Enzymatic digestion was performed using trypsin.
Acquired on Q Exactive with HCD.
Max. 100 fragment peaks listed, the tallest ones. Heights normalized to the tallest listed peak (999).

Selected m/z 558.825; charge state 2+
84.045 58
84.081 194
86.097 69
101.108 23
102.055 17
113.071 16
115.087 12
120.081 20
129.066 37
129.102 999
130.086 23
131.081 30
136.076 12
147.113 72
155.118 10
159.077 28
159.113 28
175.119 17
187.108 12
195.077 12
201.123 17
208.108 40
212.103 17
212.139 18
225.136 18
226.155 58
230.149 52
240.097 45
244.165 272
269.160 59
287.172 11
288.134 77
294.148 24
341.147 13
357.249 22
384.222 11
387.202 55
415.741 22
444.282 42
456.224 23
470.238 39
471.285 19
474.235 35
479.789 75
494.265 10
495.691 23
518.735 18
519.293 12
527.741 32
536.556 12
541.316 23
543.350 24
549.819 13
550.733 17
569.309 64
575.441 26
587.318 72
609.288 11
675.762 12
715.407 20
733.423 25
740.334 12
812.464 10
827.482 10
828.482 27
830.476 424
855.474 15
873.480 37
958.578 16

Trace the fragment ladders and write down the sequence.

The precursor is at m/z 558.825, its charge is 2+, and its neutral mass is 1115.635 Da.

For the y series, read from the C-terminus and start from water plus a proton (19.018):
y1 147.113: +128.095 = K
y2 244.165: +97.052 = P
y3 357.249: +113.084 = L/I
y4 444.282: +87.033 = S
y5 543.350: +99.068 = V
y6 733.423: +190.073 = W(+3.99)
y7 830.476: +97.053 = P
y8 958.578: +128.102 = K
Step from the final y ion to the whole peptide (MH+): 158.06 = a gap, perhaps A + S, or G + T

b series, reading in from the N-terminus, initial value a proton (1.007):
b2 159.077: +158.070 = a gap, perhaps A + S, or G + T
b3 287.172: +128.095 = K
b4 384.222: +97.050 = P
b 873.480: +489.258 = a gap that this step does not resolve
The whole peptide (MH+ - H2O) lies 225.15 above the last b ion, matching a gap, perhaps K + P

Result: {158.070}KPW(kyn)VSLPK, incomplete where a mass is shown. L = Leu or Ile.

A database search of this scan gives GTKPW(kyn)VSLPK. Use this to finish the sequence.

The gap of 158.070 is GT, calculated 158.069.
Total: 1115.634 Da calculated, 1115.635 Da from the precursor.

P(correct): 0.90
Ion assignments: 84.081 -> K-NH3 immonium | 86.097 -> L/I immonium | 101.108 -> K immonium | 129.102 -> y1-H2O | 130.086 -> y1-NH3 | 131.081 -> a2 | 147.113 -> y1 | 159.077 -> b2 | 226.155 -> y2-H2O | 244.165 -> y2 | 269.160 -> b3-H2O | 287.172 -> b3 | 357.249 -> y3 | 384.222 -> b4 | 387.202 -> PW(kyn)V internal | 415.741 -> y7²⁺ | 444.282 -> y4 | 474.235 -> PW(kyn)VS internal | 479.789 -> y8²⁺ | 543.350 -> y5 | 549.819 -> parent-H2O²⁺ | 587.318 -> PW(kyn)VSL internal | 715.407 -> y6-H2O | 733.423 -> y6 | 812.464 -> y7-H2O | 830.476 -> y7 | 855.474 -> b8-H2O | 873.480 -> b8 | 958.578 -> y8